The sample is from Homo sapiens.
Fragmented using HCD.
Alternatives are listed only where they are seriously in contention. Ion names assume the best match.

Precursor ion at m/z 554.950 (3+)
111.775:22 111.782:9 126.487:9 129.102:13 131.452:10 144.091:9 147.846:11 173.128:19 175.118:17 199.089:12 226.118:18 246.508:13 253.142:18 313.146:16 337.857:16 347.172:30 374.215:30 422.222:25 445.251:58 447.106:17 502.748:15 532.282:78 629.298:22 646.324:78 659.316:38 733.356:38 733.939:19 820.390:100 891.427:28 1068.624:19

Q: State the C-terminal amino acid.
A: That is arginine (R).

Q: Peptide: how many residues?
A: 16 amino acid residues.

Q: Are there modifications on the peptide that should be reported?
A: Affirmative: oxidation on M1.

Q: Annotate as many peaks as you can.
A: 175.118 -> y1 | 374.215 -> y3 | 445.251 -> y4 | 532.282 -> y5 | 646.324 -> y6 | 733.356 -> y7 | 820.390 -> y8 | 891.427 -> y9 | 347.172 -> b3 | 659.316 -> b6 | 422.222 -> b8^2 | 629.298 -> y6-17 | 226.118 -> int PQ

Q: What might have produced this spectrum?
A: M[+15.9949]KAPQSLASSNSAQAR [90%]